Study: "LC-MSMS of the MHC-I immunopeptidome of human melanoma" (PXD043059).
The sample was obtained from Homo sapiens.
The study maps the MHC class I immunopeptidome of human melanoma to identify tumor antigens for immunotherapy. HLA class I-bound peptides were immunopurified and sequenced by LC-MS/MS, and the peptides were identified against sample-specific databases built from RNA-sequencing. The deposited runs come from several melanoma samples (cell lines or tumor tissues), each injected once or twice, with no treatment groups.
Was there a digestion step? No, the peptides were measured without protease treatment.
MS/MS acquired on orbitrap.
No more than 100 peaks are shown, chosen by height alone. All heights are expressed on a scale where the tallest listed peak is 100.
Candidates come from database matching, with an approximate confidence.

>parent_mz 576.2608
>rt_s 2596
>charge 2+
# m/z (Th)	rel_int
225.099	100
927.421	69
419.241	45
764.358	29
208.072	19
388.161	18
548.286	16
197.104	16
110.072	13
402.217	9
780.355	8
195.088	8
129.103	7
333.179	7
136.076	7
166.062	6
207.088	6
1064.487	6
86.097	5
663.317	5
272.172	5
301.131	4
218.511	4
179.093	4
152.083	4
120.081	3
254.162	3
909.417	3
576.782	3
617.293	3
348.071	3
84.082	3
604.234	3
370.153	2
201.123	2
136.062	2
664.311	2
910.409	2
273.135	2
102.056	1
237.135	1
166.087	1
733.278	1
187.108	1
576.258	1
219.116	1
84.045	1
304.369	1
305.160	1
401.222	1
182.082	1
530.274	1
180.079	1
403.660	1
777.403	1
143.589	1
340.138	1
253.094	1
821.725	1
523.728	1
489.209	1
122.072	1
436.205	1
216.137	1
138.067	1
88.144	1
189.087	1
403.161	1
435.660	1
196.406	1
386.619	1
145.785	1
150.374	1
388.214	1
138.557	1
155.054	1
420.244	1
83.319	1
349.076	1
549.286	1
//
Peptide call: SHYTDEPRF
Est. probability: 0.99
Monoisotopic mass: 1150.5043 Da | Precursor mass error: +2.4 ppm | Explained intensity: 75% | Cleavages seen: 7 of 8 | Source protein: Homeobox-containing protein 1 (HMBOX1, Q6NT76) | Location: 14-22 | Organism: Homo sapiens | Neutral mass: 1150.507 Da
Peaks accounted for:
imm E-H2O	84.045
imm E	102.056
imm H	110.072
imm F	120.081
imm Y	136.076
y1	166.087
a2	197.104
b2-H2O	207.088
b2	225.099
PR internal	254.162
HY-CO internal	273.135
HY internal	301.131
y2-NH3	305.160
b3-H2O	370.153
b3	388.161
y3-NH3	402.217
y3	419.241
y3 isotope	420.244
b4	489.209
y4-H2O	530.274
y4	548.286
y4 isotope	549.286
p^2	576.258
b5	604.234
y5	663.317
b6	733.278
y6	764.358
y7-H2O	909.417
y7	927.421
y8	1064.487